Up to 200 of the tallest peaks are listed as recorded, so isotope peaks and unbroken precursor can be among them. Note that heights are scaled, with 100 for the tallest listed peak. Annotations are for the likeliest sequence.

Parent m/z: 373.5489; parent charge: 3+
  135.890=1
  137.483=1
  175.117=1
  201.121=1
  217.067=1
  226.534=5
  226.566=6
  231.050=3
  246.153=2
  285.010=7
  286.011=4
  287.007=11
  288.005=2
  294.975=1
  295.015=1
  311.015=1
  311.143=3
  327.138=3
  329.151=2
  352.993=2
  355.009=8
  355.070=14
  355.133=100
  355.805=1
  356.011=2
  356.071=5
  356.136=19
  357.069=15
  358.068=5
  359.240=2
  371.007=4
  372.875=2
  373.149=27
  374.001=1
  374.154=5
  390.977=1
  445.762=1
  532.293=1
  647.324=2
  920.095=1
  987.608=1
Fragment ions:
- y1, 175.117
- y2, 246.153
- y3, 359.240
- y7++, 445.762
- b4, 532.293
- b5, 647.324
- a2, 201.121
Proposed peptide: DIRFDLIAR - 0.90
Modified residues: none
Elemental formula: C50H83N15O14
Order not fixed by the main ion series: D1-I2, R3-F4

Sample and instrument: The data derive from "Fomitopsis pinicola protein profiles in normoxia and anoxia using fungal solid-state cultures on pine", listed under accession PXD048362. Sample origin: Fomitopsis pinicola. Digestion of the proteins employed trypsin. The measurements were made on Orbitrap Exploris 480.